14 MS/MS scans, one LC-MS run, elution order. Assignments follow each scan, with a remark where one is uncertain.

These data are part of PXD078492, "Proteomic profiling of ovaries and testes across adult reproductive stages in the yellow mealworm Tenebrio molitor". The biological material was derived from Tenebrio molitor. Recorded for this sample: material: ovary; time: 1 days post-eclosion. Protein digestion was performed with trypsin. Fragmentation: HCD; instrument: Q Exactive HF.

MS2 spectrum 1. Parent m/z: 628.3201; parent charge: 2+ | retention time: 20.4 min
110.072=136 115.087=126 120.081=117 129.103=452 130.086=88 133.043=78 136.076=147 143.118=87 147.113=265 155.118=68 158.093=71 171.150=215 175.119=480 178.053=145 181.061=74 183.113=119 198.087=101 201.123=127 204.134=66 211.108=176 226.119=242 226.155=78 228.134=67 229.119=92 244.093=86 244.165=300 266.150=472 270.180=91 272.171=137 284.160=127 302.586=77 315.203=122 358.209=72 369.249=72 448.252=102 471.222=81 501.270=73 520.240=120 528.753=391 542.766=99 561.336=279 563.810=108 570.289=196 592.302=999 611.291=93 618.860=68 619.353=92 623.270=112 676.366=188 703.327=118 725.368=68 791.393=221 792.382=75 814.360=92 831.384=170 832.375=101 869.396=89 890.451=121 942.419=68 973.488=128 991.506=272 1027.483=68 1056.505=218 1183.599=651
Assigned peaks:
- y1-H2O+, 129.103
- y10++, 528.753
- y2+, 244.165
- y1+, 147.113
- y10+, 1056.505
- a2+, 171.150
- y8+, 831.384
- y3+, 315.203
- y10-NH3++, 520.240
- y7+, 703.327
- y8-NH3+, 814.360
- y1-NH3+, 130.086
- y9-H2O++, 471.222
- y2-H2O+, 226.155
- y5+, 501.270
- y9-NH3+, 942.419
Proposed peptide: VVPQQSDADAPK with an M+1 precursor
Certainty: high, 99%
Competing matches: n/a

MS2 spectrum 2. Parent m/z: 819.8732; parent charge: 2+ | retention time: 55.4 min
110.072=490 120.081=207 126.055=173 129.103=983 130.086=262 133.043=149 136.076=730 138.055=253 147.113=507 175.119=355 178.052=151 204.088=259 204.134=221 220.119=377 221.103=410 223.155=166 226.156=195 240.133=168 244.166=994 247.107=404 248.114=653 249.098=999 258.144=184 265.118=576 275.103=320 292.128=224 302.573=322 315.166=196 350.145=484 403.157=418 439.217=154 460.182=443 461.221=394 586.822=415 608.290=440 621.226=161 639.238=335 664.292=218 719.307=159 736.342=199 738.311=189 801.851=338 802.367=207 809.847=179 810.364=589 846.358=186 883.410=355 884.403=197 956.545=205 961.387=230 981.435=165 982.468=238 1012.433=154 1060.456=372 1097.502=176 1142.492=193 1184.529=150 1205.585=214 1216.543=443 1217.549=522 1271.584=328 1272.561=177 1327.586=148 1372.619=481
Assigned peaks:
- b2-NH3+, 249.098
- y2+, 244.166
- y1-H2O+, 129.103
- b2-H2O+, 248.114
- parent-H2O++, 810.364
- b11-H2O+ isotope, 1217.549
- y1+, 147.113
- imm(H), 110.072
- b3-NH3+, 350.145
- y12+, 1372.619
- b11-H2O+, 1216.543
- y5+, 608.290
- y4+, 461.221
- y7+, 883.410
- b6-NH3+, 639.238
- y11+, 1271.584
- y1-NH3+, 130.086
- y8+, 982.468
- imm(F), 120.081
- y6+, 736.342
- b8-H2O+, 884.403
- y2-H2O+, 226.156
- b7-NH3+, 738.311
- y9+, 1097.502
- y6-NH3+, 719.307
- b9-H2O+, 1012.433
- y10+, 1184.529
- imm(C(cam)), 133.043
Proposed peptide: QHTSSDVFQFGC(cam)PK with an M+1 precursor
Certainty: high, 99%
Competing matches: n/a

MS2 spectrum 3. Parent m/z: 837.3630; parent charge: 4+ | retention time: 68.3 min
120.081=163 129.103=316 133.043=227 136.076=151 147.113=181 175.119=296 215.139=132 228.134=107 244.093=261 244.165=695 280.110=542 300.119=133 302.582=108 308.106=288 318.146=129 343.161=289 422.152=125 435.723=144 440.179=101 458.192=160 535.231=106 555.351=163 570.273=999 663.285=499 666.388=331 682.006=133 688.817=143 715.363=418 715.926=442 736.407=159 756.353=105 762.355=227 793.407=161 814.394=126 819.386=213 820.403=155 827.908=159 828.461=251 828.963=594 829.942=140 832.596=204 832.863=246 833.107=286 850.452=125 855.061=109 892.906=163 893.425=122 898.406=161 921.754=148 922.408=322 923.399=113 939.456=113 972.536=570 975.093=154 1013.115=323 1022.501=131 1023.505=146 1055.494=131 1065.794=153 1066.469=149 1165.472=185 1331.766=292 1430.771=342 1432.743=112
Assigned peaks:
- y9++, 570.273
- a2+, 280.110
- y25+++, 1013.115
- y1+, 175.119
- b2+, 308.106
- a1+, 133.043
- parent-NH3++++, 832.596
- imm(F), 120.081
- y15++, 892.906
- y24+++, 975.093
- y23+++, 921.754
- y6++, 435.723
- y18++, 1055.494
- b3+, 422.152
- y21+++, 855.061
Proposed peptide: C(cam)FNC(cam)AEC(cam)HRPLDSVLAC(cam)DGPDREIHC(cam)R with an M+2 precursor
Certainty: fairly high, 90%
Competing matches: n/a

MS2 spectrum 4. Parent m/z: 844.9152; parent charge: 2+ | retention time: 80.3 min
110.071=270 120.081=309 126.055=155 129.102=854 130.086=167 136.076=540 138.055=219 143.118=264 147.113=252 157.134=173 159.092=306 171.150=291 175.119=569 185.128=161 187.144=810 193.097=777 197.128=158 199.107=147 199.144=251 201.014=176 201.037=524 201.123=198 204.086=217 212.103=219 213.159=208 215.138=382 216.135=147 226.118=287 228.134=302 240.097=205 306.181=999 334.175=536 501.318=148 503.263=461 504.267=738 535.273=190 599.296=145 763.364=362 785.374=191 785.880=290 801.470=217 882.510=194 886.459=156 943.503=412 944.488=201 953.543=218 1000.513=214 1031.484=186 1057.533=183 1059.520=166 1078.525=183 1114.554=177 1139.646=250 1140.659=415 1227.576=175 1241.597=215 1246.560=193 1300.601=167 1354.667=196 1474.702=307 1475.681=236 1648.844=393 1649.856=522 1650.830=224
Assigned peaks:
- a2+, 187.144
- y1+, 175.119
- y7+, 943.503
- b2+, 215.138
- y13+, 1474.702
- imm(W), 159.092
- y14-NH3++, 785.880
- y8+, 1000.513
- y14-H2O++, 785.374
- y9+, 1114.554
- b2-H2O+, 197.128
Proposed peptide: TISSGENGPTWD(cam)IVR
Certainty: very low, 35%
Competing matches: n/a

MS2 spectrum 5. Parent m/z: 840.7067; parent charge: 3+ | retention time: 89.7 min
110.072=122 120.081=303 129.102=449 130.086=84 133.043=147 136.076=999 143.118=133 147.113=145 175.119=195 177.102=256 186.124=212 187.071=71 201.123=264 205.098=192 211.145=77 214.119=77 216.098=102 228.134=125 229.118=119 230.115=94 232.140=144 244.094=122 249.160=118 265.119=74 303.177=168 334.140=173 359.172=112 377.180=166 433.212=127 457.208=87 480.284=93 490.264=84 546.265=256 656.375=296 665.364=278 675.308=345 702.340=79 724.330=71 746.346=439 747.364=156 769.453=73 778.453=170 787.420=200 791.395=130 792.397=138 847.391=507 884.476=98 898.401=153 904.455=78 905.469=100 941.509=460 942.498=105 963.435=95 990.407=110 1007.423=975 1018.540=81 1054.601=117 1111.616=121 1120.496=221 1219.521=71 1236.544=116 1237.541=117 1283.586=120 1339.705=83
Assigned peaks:
- imm(Y), 136.076
- y9+, 1007.423
- y8+, 847.391
- y7+, 746.346
- y6+, 675.308
- imm(F), 120.081
- y5+, 546.265
- y10+, 1120.496
- y1+, 175.119
- y3+, 303.177
- b3+, 377.180
- imm(C(cam)), 133.043
- y2+, 232.140
- int(EN), 244.094
- y11+, 1283.586
- b11+ isotope, 1237.541
- b11+, 1236.544
- b3-H2O+, 359.172
- y9-NH3+, 990.407
- int(EN-CO), 216.098
- b8+, 963.435
- int(TQ), 230.115
- b4+, 490.264
- b6-H2O+, 702.340
- y5-NH3++, 265.119
- b11-NH3+, 1219.521
- int(GE), 187.071
Proposed peptide: FTQITENESGEYIC(cam)TAENEAGR with an M+1 precursor
Certainty: high, 99%
Competing matches: n/a

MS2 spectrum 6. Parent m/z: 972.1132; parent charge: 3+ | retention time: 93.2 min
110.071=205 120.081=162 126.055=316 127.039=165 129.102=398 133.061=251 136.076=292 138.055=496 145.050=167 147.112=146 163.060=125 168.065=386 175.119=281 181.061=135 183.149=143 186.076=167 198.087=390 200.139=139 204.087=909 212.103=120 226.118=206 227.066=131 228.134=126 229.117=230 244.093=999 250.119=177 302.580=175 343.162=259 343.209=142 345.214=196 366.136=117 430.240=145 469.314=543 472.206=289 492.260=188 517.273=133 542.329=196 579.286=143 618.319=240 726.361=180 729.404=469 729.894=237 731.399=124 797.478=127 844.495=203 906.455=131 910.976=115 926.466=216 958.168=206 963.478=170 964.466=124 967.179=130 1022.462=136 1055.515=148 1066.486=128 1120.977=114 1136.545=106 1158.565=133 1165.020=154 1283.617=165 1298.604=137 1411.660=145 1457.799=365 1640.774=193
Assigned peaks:
- b2+, 244.093
- y1-H2O+, 129.102
- imm(Y), 136.076
- b4+, 472.206
- b3+, 343.162
- imm(H), 110.071
- y5+, 542.329
- y20++, 1165.020
- y1+, 147.112
- y2-H2O+, 200.139
- y11+, 1298.604
- b2-NH3+, 227.066
- b19-NH3++, 1120.977
Proposed peptide: DQVEIAQSYDISEHYNDYSNPQVAK with an M+1 precursor
Certainty: fairly high, 90%
Competing matches: n/a

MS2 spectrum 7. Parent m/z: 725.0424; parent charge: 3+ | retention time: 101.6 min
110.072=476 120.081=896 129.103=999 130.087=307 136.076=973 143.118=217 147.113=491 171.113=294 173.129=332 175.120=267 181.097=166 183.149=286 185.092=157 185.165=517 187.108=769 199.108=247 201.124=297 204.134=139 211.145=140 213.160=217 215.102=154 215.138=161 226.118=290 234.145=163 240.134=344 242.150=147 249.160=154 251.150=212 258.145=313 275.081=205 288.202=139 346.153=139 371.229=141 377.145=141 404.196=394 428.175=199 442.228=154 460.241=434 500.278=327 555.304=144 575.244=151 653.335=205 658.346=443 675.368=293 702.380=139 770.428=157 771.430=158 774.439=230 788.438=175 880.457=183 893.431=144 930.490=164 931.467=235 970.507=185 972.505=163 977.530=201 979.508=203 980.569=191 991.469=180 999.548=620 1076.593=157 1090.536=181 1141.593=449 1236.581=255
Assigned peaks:
- y1-H2O+, 129.103
- imm(F), 120.081
- a2+, 187.108
- y1+, 147.113
- y10+, 1141.593
- y6+, 658.346
- y4+, 460.241
- y2-H2O+, 258.145
- y1-NH3+, 130.087
- y8+, 931.467
- y17-NH3++, 970.507
- y16++, 930.490
- y7+, 771.430
- b2+, 215.102
- y4-H2O+, 442.228
- int(PTNDF), 575.244
- int(NDF), 377.145
Proposed peptide: DVPTNDFIKPIC(cam)LPTPSEK with an M+2 precursor
Certainty: fairly high, 90%
Competing matches: n/a

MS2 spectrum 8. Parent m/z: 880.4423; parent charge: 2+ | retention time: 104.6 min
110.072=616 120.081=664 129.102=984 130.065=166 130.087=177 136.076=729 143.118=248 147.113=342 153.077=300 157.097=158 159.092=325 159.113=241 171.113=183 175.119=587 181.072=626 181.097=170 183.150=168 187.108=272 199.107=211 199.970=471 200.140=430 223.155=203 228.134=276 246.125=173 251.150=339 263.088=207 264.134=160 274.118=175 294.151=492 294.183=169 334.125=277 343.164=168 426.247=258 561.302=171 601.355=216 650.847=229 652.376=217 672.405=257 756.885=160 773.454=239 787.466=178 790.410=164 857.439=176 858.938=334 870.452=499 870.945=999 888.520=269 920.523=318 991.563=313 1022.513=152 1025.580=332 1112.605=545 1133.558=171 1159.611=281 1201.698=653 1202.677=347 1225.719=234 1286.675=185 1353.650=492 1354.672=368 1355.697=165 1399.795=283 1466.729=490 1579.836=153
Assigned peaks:
- parent-H2O++, 870.945
- imm(H), 110.072
- y1+, 175.119
- y10+, 1112.605
- y9+, 1025.580
- b3+, 334.125
- y8+, 888.520
- b2+, 263.088
- y7+, 787.466
- y5+, 561.302
Proposed peptide: MMAAELSHTLLSLGER with an M+1 precursor
Certainty: fairly high, 90%
Competing matches: n/a

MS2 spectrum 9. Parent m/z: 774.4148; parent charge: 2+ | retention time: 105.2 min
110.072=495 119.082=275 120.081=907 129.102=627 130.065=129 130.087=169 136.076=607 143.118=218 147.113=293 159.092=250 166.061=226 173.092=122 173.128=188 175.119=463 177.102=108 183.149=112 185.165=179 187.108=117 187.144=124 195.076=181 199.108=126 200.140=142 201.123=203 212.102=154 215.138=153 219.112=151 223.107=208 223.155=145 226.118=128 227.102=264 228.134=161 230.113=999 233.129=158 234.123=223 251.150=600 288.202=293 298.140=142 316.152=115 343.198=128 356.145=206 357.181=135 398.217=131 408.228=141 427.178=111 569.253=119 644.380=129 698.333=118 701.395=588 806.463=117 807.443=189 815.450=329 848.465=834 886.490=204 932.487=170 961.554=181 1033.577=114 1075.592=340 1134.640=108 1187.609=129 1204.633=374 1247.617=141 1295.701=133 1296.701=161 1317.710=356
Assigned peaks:
- b2+, 230.113
- imm(F), 120.081
- y8+, 848.465
- y7+, 701.395
- y1+, 175.119
- y11+, 1204.633
- y12+, 1317.710
- y10+, 1075.592
- y2+, 288.202
- y9+, 961.554
- int(GAV), 228.134
- b2-H2O+, 212.102
- y6+, 644.380
- y11-NH3+, 1187.609
- b3+, 343.198
- b5-NH3+, 569.253
Proposed peptide: TQIENLFGGAVELR with an M+1 precursor
Certainty: high, 99%
Competing matches: n/a

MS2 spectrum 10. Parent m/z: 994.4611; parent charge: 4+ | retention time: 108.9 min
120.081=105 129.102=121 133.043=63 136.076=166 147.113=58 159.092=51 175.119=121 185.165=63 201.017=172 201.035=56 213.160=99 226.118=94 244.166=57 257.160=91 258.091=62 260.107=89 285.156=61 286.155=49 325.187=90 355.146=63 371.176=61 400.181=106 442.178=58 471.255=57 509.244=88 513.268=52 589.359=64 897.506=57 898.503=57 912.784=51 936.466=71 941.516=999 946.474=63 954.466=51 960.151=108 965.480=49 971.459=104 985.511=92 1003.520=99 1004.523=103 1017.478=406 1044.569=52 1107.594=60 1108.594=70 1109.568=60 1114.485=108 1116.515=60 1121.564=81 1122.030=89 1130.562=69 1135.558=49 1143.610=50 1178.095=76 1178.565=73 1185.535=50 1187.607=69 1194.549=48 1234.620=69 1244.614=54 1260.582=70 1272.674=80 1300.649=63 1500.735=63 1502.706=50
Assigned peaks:
- y8+, 1017.478
- imm(Y), 136.076
- y1+, 175.119
- y16++, 971.459
- b2+, 213.160
- y8++, 509.244
- y9+, 1130.562
- b10+, 1187.607
- int(C(cam)PP), 355.146
- imm(C(cam)), 133.043
- a2+, 185.165
- y12+, 1500.735
- int(IC(cam)P), 371.176
- int(PPC(cam)S), 442.178
Proposed peptide: VIIC(cam)PPLC(cam)HPYPC(cam)APPC(cam)PPC(cam)SPC(cam)ILPC(cam)TDQQLR with an M+1 precursor
Certainty: low, 60%
Competing matches: n/a

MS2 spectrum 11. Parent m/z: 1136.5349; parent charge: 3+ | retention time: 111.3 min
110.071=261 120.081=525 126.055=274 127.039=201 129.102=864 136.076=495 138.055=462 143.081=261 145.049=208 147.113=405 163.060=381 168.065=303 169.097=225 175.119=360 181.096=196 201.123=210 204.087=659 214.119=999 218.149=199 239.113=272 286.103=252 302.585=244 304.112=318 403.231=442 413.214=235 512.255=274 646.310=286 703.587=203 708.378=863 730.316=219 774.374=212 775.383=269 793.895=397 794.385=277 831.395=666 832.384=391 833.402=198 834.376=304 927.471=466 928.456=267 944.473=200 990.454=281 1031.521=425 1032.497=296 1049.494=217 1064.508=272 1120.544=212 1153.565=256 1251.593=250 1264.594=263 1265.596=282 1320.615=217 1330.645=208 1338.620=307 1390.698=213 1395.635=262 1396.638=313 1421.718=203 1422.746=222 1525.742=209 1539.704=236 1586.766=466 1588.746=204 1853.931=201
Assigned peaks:
- y1-H2O+, 129.102
- imm(F), 120.081
- y1+, 147.113
- b15-NH3++, 834.376
- imm(H), 110.071
- b10+, 1153.565
Proposed peptide: HGGVNQQWFVNSDNTIVSASSNLAVDIC(cam)DEK with an M+3 precursor
Certainty: very low, 25%
Competing matches: GALRQDTEDVLRAIAYDPDC(cam)NMIVDQC(cam)IR (very low, 20%)
Another sequence also explains some of the peaks.

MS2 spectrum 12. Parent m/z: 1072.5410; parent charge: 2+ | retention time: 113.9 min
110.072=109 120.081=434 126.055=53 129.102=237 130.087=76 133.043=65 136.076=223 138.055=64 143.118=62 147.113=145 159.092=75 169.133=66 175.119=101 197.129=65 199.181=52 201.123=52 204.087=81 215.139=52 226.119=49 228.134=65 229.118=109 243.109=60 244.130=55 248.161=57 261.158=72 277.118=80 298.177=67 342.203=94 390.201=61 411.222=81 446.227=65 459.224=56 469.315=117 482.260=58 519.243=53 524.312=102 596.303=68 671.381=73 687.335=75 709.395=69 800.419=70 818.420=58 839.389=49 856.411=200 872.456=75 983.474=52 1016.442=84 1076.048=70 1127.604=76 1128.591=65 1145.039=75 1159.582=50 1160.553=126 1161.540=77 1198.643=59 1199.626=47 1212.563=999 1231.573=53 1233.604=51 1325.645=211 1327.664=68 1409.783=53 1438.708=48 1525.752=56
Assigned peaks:
- y11+, 1212.563
- imm(F), 120.081
- y12+, 1325.645
- y8+, 856.411
- b2+, 229.118
- y1+, 175.119
- b3+, 342.203
- y9+, 1016.442
- int(FE), 277.118
- b6-H2O+, 687.335
- int(LF), 261.158
- b7-H2O+, 800.419
- int(PV-CO), 169.133
- int(PV), 197.129
- imm(C(cam)), 133.043
- int(ELF), 390.201
- b7+, 818.420
- y14+, 1525.752
- int(ELFE), 519.243
- a2+, 201.123
- y8-NH3+, 839.389
Proposed peptide: VELFESIIPVC(cam)PPAC(cam)GQAR with an M+1 precursor
Certainty: high, 99%
Competing matches: n/a

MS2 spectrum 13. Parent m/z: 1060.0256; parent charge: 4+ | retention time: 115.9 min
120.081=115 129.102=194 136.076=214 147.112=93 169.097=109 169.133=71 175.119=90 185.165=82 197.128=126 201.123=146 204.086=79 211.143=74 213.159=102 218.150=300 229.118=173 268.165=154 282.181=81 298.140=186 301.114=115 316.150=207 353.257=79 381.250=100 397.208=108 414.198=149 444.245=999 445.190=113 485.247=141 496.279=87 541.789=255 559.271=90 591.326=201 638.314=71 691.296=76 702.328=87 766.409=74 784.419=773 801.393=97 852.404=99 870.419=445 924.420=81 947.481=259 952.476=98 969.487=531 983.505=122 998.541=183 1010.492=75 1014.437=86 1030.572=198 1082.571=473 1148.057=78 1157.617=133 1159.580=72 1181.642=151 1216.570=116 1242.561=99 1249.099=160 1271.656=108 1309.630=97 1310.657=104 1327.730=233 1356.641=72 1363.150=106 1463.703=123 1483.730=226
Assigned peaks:
- y4+, 444.245
- y7+, 784.419
- b10+, 969.487
- b11+, 1082.571
- b9+, 870.419
- y2+, 218.150
- y8+, 947.481
- y13+, 1483.730
- imm(Y), 136.076
- int(SEV), 316.150
- y1-H2O+, 129.102
- int(PEA), 298.140
- int(ID), 229.118
- y21++, 1249.099
- b3+, 268.165
- b12+, 1181.642
- y2-NH3+, 201.123
- y10+, 1157.617
- b2+, 197.128
- int(ESLD), 445.190
- int(PA), 169.097
- y11+, 1271.656
- int(PAID), 397.208
- y23++, 1363.150
- int(VL), 213.159
- b4+, 381.250
- b9-H2O+, 852.404
- y16++, 952.476
- y1+, 147.112
- y5+, 559.271
- b5+, 496.279
- int(VL-CO), 185.165
- int(PAI), 282.181
- a4+, 353.257
- y19++, 1148.057
- y36++++, 1010.492
- int(PL), 211.143
- y7-H2O+, 766.409
- int(PKDPEA), 638.314
- a2+, 169.133
Proposed peptide: VPAIDTGSEVLVESLDISDYLDEKYPDNPLYPKDPEAK with an M+2 precursor
Certainty: fairly high, 95%
Competing matches: n/a

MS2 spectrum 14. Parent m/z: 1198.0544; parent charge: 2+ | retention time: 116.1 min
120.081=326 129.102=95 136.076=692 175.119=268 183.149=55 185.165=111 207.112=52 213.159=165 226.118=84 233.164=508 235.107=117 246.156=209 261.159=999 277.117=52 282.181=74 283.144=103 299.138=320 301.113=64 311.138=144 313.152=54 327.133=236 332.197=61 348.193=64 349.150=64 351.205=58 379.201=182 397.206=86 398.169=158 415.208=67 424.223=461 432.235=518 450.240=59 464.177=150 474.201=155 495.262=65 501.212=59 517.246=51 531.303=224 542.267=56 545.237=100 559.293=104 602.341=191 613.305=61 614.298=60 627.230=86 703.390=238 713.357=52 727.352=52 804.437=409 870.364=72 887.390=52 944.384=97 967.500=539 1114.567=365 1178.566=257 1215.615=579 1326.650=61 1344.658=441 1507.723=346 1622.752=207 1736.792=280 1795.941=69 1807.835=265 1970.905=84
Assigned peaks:
- b2+, 261.159
- imm(Y), 136.076
- y10+, 1215.615
- y8+, 967.500
- y3+, 432.235
- a2+, 233.164
- b3+, 424.223
- y11+, 1344.658
- y7+, 804.437
- y9+, 1114.567
- y12+, 1507.723
- imm(F), 120.081
- int(YY-CO), 299.138
- y14+, 1736.792
- y1+, 175.119
- y15+, 1807.835
- y6+, 703.390
- int(YY), 327.133
- y4+, 531.303
- y2+, 246.156
- y13+, 1622.752
- y5+, 602.341
- int(YYA), 398.169
- int(FYY), 474.201
- int(YAND), 464.177
- int(FY), 311.138
- int(YA), 235.107
- int(FY-CO), 283.144
- int(FYYA), 545.237
- y16+, 1970.905
- b7-NH3+, 870.364
- y3-NH3+, 415.208
- int(AND), 301.113
- int(YAN), 349.150
- y11-H2O+, 1326.650
- b7+, 887.390
- int(YA-CO), 207.112
Proposed peptide: LFYYANDYETFYTTAVWAR with an M+1 precursor
Certainty: high, 99%
Competing matches: n/a